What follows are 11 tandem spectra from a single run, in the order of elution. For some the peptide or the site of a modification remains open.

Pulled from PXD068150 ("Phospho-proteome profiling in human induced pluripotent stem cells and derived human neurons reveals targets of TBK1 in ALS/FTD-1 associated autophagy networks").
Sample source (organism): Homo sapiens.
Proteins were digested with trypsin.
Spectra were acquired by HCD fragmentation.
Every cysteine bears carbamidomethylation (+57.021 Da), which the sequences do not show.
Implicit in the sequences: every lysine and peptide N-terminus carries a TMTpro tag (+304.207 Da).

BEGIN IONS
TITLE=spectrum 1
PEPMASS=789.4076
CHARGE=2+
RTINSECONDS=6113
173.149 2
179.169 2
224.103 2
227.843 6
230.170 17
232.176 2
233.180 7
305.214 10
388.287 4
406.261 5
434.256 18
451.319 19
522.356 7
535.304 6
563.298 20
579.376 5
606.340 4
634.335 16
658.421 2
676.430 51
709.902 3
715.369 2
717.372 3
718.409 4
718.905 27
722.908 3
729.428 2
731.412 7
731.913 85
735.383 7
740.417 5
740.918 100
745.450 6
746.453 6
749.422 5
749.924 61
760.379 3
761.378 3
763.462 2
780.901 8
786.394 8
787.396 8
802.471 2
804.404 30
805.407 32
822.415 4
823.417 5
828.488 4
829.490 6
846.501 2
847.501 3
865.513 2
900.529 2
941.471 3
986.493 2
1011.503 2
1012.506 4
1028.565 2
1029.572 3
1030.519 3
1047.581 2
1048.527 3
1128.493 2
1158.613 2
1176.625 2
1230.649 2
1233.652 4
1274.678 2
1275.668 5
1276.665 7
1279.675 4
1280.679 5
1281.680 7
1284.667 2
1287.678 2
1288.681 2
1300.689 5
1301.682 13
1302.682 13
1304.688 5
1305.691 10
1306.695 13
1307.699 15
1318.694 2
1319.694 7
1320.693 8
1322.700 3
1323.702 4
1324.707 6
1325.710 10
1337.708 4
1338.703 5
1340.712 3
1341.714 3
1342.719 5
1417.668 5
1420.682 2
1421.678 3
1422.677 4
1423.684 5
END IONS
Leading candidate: EEATS[Phospho]PGAK
Probability correct: 95%
Bond coverage: 8 of 8 | Taxon: Homo sapiens
Interpreted peaks:
676.430  y4+
804.404  b5-H3PO4+
563.298  b2+
451.319  y1+
434.256  b1+
634.335  b3+
305.214  tag ion
522.356  y2+
735.383  b4+
535.304  a2+
745.450  y5-H3PO4+
406.261  a1+
740.417  p-H3PO4++
579.376  y3+
606.340  a3+
717.372  b4-H2O+
846.501  y6-H3PO4+
658.421  y4-H2O+

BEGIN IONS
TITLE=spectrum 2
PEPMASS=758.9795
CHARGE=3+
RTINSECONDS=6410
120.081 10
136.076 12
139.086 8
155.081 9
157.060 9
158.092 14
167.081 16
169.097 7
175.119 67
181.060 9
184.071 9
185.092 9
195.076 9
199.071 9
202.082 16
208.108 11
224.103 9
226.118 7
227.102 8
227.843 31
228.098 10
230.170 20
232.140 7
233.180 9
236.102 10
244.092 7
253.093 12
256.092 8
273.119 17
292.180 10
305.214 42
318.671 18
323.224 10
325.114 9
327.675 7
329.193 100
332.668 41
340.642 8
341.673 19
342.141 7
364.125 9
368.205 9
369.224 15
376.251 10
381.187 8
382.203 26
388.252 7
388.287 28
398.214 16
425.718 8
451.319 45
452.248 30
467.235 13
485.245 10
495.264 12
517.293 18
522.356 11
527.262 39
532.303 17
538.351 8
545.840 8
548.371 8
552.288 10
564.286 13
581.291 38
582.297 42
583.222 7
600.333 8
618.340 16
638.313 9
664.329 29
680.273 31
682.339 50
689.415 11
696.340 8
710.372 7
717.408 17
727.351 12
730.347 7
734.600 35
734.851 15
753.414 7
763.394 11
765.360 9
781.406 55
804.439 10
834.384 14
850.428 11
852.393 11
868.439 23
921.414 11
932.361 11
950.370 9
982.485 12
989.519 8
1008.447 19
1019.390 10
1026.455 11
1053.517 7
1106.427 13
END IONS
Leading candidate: M[Oxidation]ETVSNASSSS[Phospho]NPSS[Phospho]PGR
Probability correct: 45%
Close rivals: M[Oxidation]ETVSNASSS[Phospho]SNPSS[Phospho]PGR (confidence 40%); M[Oxidation]ETVSNASS[Phospho]SSNPSS[Phospho]PGR (confidence 10%)
The site of the modification is ambiguous.
Taxon: Homo sapiens
Interpreted peaks, taking the likeliest candidate:
329.193  y3+
175.119  y1+
781.406  b4+
682.339  b3+
305.214  tag ion
582.297  y6-H3PO4+
581.291  b2+
680.273  y6+
452.248  b1+
664.329  b3-H2O+
868.439  b5+
517.293  b2-CH4SO+
273.119  internal SNA
717.408  b4-CH4SO+
398.214  y4-H3PO4+
618.340  b3-CH4SO+
158.092  y1-NH3+
982.485  b6+
763.394  b4-H2O+
850.428  b5-H2O+
804.439  b5-CH4SO+
485.245  y5-H3PO4+
950.370  y9-H3PO4+
340.642  y6++
696.340  y7-H3PO4+
989.519  b7-CH4SO+
583.222  y5+
232.140  y2+
753.414  a4+
1053.517  b7+

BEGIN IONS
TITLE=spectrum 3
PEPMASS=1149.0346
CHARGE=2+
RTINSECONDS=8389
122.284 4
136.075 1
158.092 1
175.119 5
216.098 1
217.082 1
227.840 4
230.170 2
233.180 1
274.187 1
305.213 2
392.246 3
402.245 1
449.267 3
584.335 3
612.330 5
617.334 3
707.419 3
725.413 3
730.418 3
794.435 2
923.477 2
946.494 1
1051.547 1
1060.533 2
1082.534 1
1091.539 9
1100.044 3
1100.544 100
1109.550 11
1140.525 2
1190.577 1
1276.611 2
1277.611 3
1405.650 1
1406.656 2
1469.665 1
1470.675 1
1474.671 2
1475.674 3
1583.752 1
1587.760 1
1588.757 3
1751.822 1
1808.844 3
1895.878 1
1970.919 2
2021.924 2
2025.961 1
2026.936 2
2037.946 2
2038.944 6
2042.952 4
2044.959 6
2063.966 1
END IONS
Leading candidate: SGYIS[Phospho]ESENSEISQQVR
Probability correct: 99%
Bond coverage: 13 of 16 | Taxon: Homo sapiens
Interpreted peaks:
612.330  b3+
175.119  y1+
392.246  b1+
730.418  y6+
1100.044  p-H3PO4++
1475.674  y13-H3PO4+ iso1
617.334  y5+
725.413  b4+
1277.611  y11+ iso1
584.335  a3+
449.267  b2+
794.435  b5-H3PO4+
1060.533  y9+
1276.611  y11+
305.213  tag ion
1406.656  y12+ iso1
923.477  b6-H3PO4+
1140.525  p-NH3++
1474.671  y13-H3PO4+
158.092  y1-NH3+
1405.650  y12+
1470.675  b11-H3PO4+ iso1
1469.665  b11-H3PO4+
946.494  y8+
274.187  y2+
136.075  imm(Y)
402.245  y3+
1587.760  y14-H3PO4+

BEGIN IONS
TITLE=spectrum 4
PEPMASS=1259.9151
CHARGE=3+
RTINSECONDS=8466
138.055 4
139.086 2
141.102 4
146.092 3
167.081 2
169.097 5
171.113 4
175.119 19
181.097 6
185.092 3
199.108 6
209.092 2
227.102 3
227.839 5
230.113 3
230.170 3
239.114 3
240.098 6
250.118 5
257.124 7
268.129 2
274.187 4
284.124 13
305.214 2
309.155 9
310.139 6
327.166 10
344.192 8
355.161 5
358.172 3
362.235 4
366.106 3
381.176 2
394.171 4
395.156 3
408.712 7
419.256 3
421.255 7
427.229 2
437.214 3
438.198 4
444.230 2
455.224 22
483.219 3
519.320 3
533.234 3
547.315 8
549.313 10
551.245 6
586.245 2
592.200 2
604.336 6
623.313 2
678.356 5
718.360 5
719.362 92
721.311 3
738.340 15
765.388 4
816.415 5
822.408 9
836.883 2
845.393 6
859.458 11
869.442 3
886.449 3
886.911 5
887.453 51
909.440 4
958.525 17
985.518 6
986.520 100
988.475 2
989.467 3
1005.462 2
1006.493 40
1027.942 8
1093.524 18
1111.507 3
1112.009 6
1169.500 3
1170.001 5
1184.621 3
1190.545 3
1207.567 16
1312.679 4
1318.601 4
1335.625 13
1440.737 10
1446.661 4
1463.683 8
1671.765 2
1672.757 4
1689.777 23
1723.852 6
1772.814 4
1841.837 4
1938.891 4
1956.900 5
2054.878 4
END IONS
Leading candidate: GGQGDPAVPTQQPADPST[Phospho]PEQQNSPSGSEQFVR
Probability correct: 95%
Bond coverage: 26 of 32 | Taxon: Homo sapiens
Interpreted peaks:
986.520  b8+
719.362  b5+
887.453  b7+
1006.493  y9+
1689.777  y15+
455.224  y8++
175.119  y1+
1093.524  y10+
958.525  a8+
1207.567  y11+
284.124  internal DPA
1335.625  y12+
859.458  a7+
1440.737  b12+
327.166  internal PTQ
549.313  y4+
309.155  internal PTQ-H2O
822.408  y7+
547.315  b3+
1463.683  y13+
1027.942  y18++
257.124  internal QQ
421.255  y3+
181.097  internal PT-H2O
845.393  y15++
604.336  b4+
199.108  internal PT
1723.852  b15+
169.097  internal PA
1956.900  y18-H3PO4+
1170.001  y21++ iso1
816.415  b6+
678.356  y5+
355.161  internal PEQ
886.911  y16-H3PO4++
1312.679  b11+
362.235  b1+
2054.878  y18+
274.187  y2+
1446.661  y13-NH3+
141.102  internal PA-CO
909.440  y8+
1318.601  y12-NH3+
171.113  internal AV
1772.814  y16-H3PO4+
765.388  y6+
1672.757  y15-NH3+
366.106  internal PST[Phospho]
419.256  b2+
1169.500  y21++
227.102  internal PE
185.092  internal PS
989.467  y9-NH3+
519.320  a3+
358.172  internal TQQ
1190.545  y11-NH3+
869.442  b7-H2O+
230.113  internal TQ
483.219  internal PEQQ
1184.621  b10+
1671.765  y15-H2O+
209.092  internal PE-H2O
836.883  y15-NH3++
305.214  tag ion
592.200  internal PST[Phospho]PE
167.081  internal PS-H2O
623.313  internal PTQQPA
381.176  internal PADP
586.245  internal PSGSEQ
988.475  y9-H2O+

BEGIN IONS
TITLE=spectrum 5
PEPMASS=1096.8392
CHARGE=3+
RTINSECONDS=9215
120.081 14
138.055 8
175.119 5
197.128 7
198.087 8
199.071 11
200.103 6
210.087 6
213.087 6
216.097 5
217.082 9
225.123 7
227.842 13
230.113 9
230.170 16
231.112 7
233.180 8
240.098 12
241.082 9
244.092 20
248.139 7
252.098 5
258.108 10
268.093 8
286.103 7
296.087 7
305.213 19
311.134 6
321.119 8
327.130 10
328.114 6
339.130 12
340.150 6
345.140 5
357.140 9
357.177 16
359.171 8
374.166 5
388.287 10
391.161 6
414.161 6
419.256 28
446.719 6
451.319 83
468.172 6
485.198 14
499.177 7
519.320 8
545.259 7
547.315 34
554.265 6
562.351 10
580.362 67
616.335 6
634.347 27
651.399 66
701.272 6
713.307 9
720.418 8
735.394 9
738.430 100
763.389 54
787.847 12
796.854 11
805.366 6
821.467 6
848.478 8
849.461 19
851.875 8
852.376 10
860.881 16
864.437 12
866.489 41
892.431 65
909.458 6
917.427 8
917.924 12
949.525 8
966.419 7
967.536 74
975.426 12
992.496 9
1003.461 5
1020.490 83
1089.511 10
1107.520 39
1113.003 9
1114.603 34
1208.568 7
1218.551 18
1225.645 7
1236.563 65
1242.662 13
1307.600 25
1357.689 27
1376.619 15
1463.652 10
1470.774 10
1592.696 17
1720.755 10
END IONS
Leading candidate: NQSEEQSEAS[Phospho]SEQLDQFTQSAEK
Probability correct: 60%
Close rivals: NQSEEQSEASS[Phospho]EQLDQFTQSAEK (confidence 35%)
The site of the modification is ambiguous.
Taxon: Homo sapiens
Interpreted peaks, taking the likeliest candidate:
738.430  y4+
451.319  y1+
1020.490  b6+
967.536  y6+
580.362  y2+
651.399  y3+
892.431  b5+
1236.563  b8+
763.389  b4+
866.489  y5+
1107.520  b7+
1114.603  y7+
547.315  b2+
419.256  b1+
1357.689  y9+
634.347  b3+
1307.600  b9+
244.092  internal DQ
849.461  y5-NH3+
305.213  tag ion
1218.551  b8-H2O+
1592.696  b12-H3PO4+
357.177  internal QLD
1376.619  b10-H3PO4+
120.081  imm(F)
1242.662  y8+
240.098  internal EQ-H2O
864.437  y12++
199.071  internal SE-H2O
1089.511  b7-H2O+
258.108  internal EQ
1470.774  y10+
562.351  y2-H2O+
327.130  internal QSE-H2O
1463.652  b11-H3PO4+
1720.755  b13-H3PO4+
735.394  a4+
992.496  a6+
230.113  internal TQ
217.082  internal SE
848.478  y5-H2O+
519.320  a2+
949.525  y6-H2O+
198.087  internal QS-H2O
720.418  y4-H2O+
1225.645  y8-NH3+
1208.568  a8+
391.161  internal DQF
616.335  b3-H2O+
1003.461  b6-NH3+
345.140  internal QSE
216.097  internal QS

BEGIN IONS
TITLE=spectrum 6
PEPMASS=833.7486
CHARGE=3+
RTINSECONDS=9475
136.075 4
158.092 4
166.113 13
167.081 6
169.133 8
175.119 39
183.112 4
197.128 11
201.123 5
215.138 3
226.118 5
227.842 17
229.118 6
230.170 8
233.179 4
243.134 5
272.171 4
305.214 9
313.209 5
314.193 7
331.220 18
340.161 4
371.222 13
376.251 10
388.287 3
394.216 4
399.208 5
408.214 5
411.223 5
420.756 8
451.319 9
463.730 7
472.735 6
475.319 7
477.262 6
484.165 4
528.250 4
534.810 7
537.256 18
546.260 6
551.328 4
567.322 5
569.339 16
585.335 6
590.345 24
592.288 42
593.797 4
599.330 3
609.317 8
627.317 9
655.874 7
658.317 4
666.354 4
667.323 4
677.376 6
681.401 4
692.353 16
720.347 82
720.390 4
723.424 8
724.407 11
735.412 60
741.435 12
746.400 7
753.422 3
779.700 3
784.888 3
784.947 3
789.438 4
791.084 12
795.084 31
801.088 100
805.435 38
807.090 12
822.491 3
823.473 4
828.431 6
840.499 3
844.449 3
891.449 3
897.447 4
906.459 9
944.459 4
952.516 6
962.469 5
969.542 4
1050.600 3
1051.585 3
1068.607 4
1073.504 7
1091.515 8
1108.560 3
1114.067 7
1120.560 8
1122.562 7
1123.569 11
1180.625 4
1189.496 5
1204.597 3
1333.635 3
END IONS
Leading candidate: AVDSS[Phospho]SEEIEVEVPVVDRR
Probability correct: 90%
Bond coverage: 14 of 18 | Taxon: Homo sapiens
Interpreted peaks:
801.088  p-H3PO4+++
175.119  y1+
590.345  b3+
331.220  y2+
166.113  y2++
371.222  y6++
741.435  y6+
724.407  y6-NH3+
376.251  b1+
906.459  y16-H3PO4++
305.214  tag ion
1091.515  b8-H3PO4+
723.424  y6-H2O+
420.756  y7++
314.193  y2-NH3+
1114.067  b18-H3PO4++
655.874  y11++
746.400  b5-H3PO4+
534.810  y9++
475.319  b2+
952.516  y8-NH3+
677.376  b4+
828.431  y14++
313.209  y2-H2O+
1189.496  b8+
567.322  internal PVVDR
411.223  internal PVVD
962.469  b7-H3PO4+
969.542  y8+
720.390  y12++
158.092  y1-NH3+
823.473  y7-NH3+
1180.625  y10-NH3+
1068.607  y9+
840.499  y7+
1204.597  b9-H3PO4+
1050.600  y9-H2O+
599.330  y10++
1051.585  y9-NH3+
1333.635  b10-H3PO4+
822.491  y7-H2O+

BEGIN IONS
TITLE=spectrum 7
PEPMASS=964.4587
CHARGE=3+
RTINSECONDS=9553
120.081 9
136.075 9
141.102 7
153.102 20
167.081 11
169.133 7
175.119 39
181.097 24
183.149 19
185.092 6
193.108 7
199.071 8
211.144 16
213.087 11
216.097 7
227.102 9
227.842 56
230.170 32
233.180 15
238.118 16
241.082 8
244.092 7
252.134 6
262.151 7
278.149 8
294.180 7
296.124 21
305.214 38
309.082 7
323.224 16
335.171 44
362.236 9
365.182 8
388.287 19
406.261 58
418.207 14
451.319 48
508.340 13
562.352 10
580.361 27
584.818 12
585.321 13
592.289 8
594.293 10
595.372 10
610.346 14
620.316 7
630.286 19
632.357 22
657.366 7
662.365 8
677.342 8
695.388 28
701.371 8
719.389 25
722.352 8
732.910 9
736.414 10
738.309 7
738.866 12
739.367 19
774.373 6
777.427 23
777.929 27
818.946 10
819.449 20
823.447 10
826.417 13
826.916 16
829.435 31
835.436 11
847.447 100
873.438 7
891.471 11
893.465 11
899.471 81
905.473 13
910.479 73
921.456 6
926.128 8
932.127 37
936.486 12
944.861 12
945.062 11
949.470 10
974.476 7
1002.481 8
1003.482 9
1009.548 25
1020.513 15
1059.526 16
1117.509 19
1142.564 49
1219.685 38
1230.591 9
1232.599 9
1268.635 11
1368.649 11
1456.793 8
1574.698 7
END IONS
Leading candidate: TPESQPDT[Phospho]PPGT[Phospho]PLVSQDEK
Probability correct: 99%
Bond coverage: 13 of 19 | Taxon: Homo sapiens
Interpreted peaks:
847.447  b5+
910.479  y5+
406.261  b1+
1142.564  b8-H3PO4+
451.319  y1+
1219.685  y8+
305.214  tag ion
829.435  b5-H2O+
695.388  y3+
777.929  y12-H3PO4++ iso1
580.361  y2+
1009.548  y6+
719.389  b4+
777.427  y12-H3PO4++
632.357  b3+
819.449  a5+
1059.526  b7+
826.916  y12++ iso1
610.346  y8++
826.417  y12++
823.447  y4+
562.352  y2-H2O+
701.371  b4-H2O+
1456.793  y11-H3PO4+
1574.698  b12-H3PO4+
252.134  internal PPG

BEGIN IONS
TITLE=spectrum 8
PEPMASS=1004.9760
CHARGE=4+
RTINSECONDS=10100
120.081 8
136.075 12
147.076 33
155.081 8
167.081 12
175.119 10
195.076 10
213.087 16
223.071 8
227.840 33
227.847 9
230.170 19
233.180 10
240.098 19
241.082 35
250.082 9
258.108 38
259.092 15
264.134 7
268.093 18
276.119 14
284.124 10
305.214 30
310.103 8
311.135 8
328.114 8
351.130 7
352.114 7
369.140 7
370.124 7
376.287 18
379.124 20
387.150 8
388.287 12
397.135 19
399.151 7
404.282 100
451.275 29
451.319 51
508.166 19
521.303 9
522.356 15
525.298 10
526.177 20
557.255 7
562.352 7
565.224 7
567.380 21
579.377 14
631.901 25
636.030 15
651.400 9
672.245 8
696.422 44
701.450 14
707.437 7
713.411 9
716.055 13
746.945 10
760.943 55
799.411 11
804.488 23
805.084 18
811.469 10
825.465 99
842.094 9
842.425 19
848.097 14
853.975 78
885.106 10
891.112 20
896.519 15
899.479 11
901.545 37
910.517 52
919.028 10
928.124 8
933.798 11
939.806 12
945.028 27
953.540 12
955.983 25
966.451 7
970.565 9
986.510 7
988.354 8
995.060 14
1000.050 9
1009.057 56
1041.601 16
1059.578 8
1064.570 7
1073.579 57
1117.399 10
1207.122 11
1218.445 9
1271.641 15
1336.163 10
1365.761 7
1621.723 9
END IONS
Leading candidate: VPPDGESM[Oxidation]EEETPGSSVESLDASVQAS[Phospho]PPQQK
Probability correct: 90%
Bond coverage: 10 of 31
Interpreted peaks:
404.282  b1+
451.319  y1+
901.545  y5+
305.214  tag ion
451.275  y5++
804.488  y4+
376.287  a1+
1041.601  y7-H3PO4+
579.377  y2+
899.479  b6+
1621.723  b12+
970.565  y6-H3PO4+
713.411  b4+
521.303  y7-H3PO4++
986.510  b7+
707.437  y3+
562.352  y2-NH3+

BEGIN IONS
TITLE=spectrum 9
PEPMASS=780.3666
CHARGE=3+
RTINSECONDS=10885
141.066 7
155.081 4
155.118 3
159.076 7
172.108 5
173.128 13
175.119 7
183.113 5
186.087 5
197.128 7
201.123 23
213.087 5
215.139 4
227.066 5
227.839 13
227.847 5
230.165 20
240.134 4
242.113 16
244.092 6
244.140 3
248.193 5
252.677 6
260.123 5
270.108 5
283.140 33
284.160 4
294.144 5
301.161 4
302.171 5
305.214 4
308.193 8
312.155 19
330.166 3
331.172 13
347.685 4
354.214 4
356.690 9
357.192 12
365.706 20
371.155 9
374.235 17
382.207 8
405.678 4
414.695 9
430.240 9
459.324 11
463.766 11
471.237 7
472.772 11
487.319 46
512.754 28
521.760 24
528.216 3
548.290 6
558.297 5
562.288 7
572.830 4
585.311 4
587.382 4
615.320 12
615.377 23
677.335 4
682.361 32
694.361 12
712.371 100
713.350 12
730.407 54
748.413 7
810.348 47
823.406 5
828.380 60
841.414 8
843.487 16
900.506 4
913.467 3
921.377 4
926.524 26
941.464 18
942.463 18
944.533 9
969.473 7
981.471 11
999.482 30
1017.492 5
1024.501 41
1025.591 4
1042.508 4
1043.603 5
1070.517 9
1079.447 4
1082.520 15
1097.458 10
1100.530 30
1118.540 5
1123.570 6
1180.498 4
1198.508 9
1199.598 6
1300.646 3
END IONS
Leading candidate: S[Phospho]IQDLTVTGTEPGQVS[Phospho]SR
Probability correct: 90%
Close rivals: S[Phospho]IQDLTVTGTEPGQVSS[Phospho]R (confidence 10%)
The site of the modification is ambiguous.
Bond coverage: 9 of 17 | Taxon: Homo sapiens
Interpreted peaks, taking the likeliest candidate:
712.371  y7-H3PO4+
828.380  b4+
730.407  b4-H3PO4+
810.348  y7+
487.319  b2-H3PO4+
1024.501  b6-H2O+
283.140  internal PGQ
999.482  y10-H3PO4+
1100.530  y11-H3PO4+
615.377  b3-H3PO4+
201.123  internal TV
312.155  internal DLT-H2O
942.463  y9-H3PO4+
941.464  b5+
242.113  internal TGT-H2O
843.487  b5-H3PO4+
173.128  internal TV-CO
331.172  y3-H3PO4+
713.350  b3+
615.320  y6-H3PO4+
1097.458  y10+
1198.508  y11+
944.533  b6-H3PO4+
356.690  y7-H3PO4++
430.240  y4-H3PO4+
382.207  internal PGQV
841.414  y8-H3PO4+
141.066  internal TG-H2O
175.119  y1+
197.128  internal LT-H2O
159.076  internal TG
244.092  internal QD
1199.598  y12-H3PO4+
1123.570  b7-H2O+
260.123  internal TGT
186.087  internal GQ
183.113  internal TV-H2O
302.171  internal TVT
1043.603  b7-H3PO4+
558.297  y5-H3PO4+
215.139  internal LT
1180.498  y11-H2O+
405.678  y7++
305.214  tag ion
284.160  internal TVT-H2O
1042.508  b6+
921.377  y8-H2O+
1079.447  y10-H2O+
155.081  internal PG
1300.646  y13-H3PO4+
244.140  y2-H2O+
913.467  a5+
330.166  internal DLT
528.216  y4+

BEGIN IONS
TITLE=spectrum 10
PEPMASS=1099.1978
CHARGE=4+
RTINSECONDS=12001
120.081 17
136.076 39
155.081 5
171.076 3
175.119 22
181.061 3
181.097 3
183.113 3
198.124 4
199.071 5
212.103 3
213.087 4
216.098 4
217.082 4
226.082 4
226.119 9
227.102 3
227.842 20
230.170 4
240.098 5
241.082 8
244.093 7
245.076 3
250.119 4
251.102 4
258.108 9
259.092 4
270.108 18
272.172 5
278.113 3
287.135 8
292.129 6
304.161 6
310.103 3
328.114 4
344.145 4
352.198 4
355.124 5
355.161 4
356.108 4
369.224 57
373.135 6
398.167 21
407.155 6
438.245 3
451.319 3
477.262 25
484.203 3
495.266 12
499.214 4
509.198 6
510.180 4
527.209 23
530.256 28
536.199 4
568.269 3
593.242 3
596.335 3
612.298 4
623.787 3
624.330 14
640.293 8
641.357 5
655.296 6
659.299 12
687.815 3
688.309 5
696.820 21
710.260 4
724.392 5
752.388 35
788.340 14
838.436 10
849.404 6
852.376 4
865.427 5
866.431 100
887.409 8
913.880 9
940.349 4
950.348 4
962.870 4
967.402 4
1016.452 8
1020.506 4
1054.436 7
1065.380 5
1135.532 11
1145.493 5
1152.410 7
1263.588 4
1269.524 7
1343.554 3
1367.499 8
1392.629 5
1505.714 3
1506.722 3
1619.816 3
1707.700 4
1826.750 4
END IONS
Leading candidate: GDFQNPGDQELLSSEENYYSTSYSQSDS[Phospho]QCGS[Phospho]PPR
Probability correct: 95%
Bond coverage: 13 of 34 | Taxon: Homo sapiens
Interpreted peaks:
866.431  b5+
369.224  y3+
136.076  imm(Y)
752.388  b4+
477.262  b2+
527.209  internal PGDQE
175.119  y1+
398.167  internal PGDQ
270.108  internal PGD
120.081  imm(F)
624.330  b3+
495.266  y5-H3PO4+
1135.532  b8+
838.436  a5+
258.108  internal QE
241.082  internal EE-H2O
1367.499  y12-H3PO4+
640.293  internal PGDQEL
1152.410  y10-H3PO4+
244.093  internal DQ
655.296  y6-H3PO4+
849.404  b5-NH3+
407.155  internal ENY
373.135  internal DQE
199.071  internal SE-H2O
240.098  internal QE-H2O
155.081  internal PG
724.392  a4+
355.124  internal DQE-H2O
272.172  y2+
1392.629  b10+
1065.380  y9-H3PO4+
1020.506  b7+
217.082  internal SE
536.199  internal EENY
250.119  internal NY-CO
352.198  y3-NH3+
259.092  internal EE
950.348  y8-H3PO4+
216.098  internal SQ
251.102  internal YS
1263.588  b9+
278.113  internal NY
438.245  y4-H3PO4+
212.103  internal NP
1506.722  b11+ iso1
1505.714  b11+
596.335  a3+
593.242  y5+

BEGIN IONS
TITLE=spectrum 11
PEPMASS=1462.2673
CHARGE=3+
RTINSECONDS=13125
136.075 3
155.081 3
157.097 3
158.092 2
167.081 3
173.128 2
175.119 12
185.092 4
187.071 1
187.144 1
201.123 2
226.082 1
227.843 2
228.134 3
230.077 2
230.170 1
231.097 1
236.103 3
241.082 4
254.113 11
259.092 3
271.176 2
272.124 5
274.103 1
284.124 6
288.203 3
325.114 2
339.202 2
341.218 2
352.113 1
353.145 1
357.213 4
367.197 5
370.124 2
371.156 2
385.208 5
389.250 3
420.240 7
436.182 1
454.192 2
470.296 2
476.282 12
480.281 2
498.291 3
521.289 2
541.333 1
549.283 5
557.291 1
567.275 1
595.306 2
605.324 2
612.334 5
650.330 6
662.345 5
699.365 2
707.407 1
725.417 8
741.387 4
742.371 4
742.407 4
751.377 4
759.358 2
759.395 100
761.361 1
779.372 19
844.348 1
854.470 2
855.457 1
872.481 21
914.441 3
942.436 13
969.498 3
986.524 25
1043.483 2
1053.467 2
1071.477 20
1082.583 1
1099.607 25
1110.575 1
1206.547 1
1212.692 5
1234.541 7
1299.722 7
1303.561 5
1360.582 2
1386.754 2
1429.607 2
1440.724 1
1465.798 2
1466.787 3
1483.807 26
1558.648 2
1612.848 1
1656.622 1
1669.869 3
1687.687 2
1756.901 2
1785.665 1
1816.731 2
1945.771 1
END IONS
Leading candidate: DETEYEYS[Phospho]GS[Phospho]EEEEEENDSGEPSSILNLPGESTLR
Probability correct: 98%
Bond coverage: 24 of 34 | Taxon: Homo sapiens
Interpreted peaks:
759.395  y7+
1483.807  y14+
986.524  y9+
1099.607  y10+
872.481  y8+
1071.477  b6+
779.372  b4+
942.436  b5+
175.119  y1+
476.282  y4+
254.113  internal PSS-H2O
420.240  b1+
1234.541  b7+
1299.722  y12+
650.330  b3+
284.124  internal GEP
272.124  internal PSS
549.283  b2+
1212.692  y11+
612.334  internal PSSILN
385.208  internal PSSI
662.345  y6+
1303.561  b8-H3PO4+
742.371  y7-NH3+
742.407  y14++
241.082  internal EE-H2O
751.377  a4+
185.092  internal PS
741.387  y7-H2O+
259.092  internal EE
136.075  imm(Y)
914.441  a5+
167.081  internal PS-H2O
498.291  internal PSSIL
228.134  internal LN
389.250  y3+
969.498  y9-NH3+
1466.787  y14-NH3+
155.081  internal PG
157.097  internal PS-CO
288.203  y2+
1669.869  y16+
1386.754  y13+
1043.483  a6+
158.092  y1-NH3+
371.156  internal SGEP
341.218  internal ILN
1360.582  b9-H3PO4+
173.128  internal SI-CO
605.324  y5+
1756.901  y17+
1053.467  b6-H2O+
1429.607  p-H3PO4+++
1465.798  y14-H2O+
201.123  internal SI
271.176  y2-NH3+
521.289  a2+
230.077  internal ND
854.470  y8-H2O+
187.071  internal GE
1082.583  y10-NH3+
761.361  b4-H2O+
274.103  internal SGE
1206.547  a7+
1656.622  b11-H3PO4+
1612.848  y15+
231.097  internal ET
855.457  y8-NH3+
1785.665  b12-H3PO4+